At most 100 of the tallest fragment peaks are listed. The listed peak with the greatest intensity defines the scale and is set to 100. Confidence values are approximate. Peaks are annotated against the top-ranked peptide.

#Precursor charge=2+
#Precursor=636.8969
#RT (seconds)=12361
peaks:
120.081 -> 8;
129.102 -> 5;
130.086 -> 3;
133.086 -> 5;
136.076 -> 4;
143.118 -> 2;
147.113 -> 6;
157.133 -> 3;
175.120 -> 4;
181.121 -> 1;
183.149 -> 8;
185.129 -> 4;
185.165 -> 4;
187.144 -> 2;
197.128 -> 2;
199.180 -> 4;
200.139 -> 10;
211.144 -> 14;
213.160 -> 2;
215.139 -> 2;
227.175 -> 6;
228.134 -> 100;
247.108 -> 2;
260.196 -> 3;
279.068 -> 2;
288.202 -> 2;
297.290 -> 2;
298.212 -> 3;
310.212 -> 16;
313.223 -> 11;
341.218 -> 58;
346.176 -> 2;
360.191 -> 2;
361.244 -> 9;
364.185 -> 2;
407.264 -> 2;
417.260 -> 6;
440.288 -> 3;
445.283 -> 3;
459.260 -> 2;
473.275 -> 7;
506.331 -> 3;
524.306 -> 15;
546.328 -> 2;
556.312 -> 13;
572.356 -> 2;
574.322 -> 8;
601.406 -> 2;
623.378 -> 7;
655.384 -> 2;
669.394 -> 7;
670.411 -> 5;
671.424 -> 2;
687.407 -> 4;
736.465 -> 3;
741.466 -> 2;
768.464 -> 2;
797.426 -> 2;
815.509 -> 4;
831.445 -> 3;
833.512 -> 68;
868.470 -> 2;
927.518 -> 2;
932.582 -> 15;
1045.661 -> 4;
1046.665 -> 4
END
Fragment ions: 147.113 y1 +K, 260.196 y2 +I, 361.244 y3 +T, 524.306 y4 +Y, 623.378 y5 +V, 736.465 y6 +L, 833.512 y7 +P, 417.260 y7^2, 932.582 y8 +V, 1045.661 y9 +L, 228.134 b2 +[Carbamyl]-AL, 341.218 b3 +L, 440.288 b4 +V, 129.102 y1-H2O, 130.086 y1-NH3, 815.509 y7-H2O, 200.139 a2, 313.223 a3, 183.149 int PL-CO, 185.165 int LV-CO, 187.144 int TI-CO, 197.128 int VP, 199.180 int LL-CO, 211.144 int PL, 213.160 int LV, 215.139 int TI, 227.175 int LL, 310.212 int LVP, 346.176 int VYT-H2O, 364.185 int VYT, 473.275 int PLVY, 574.322 int PLVYT, 687.407 int PLVYTI, 136.076 Y immonium, 1046.665 y9 iso1
Assignment: [Carbamyl]-ALLVPLVYTIK
P(correct): 99%
Modified residues: carbamylation on the N-terminus; Elemental formula: C62H105N13O15; Mass error: -4.8 ppm; Matched intensity: 81%; Bonds covered: 9 of 10; Order taken from the database: A1-L2

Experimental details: The analysed material came from Homo sapiens. Sample conditions: run type: fraction series; strain: HEK293; material: cells; dose: 250 µg peptide; fraction: 05. Fragmentation method: HCD.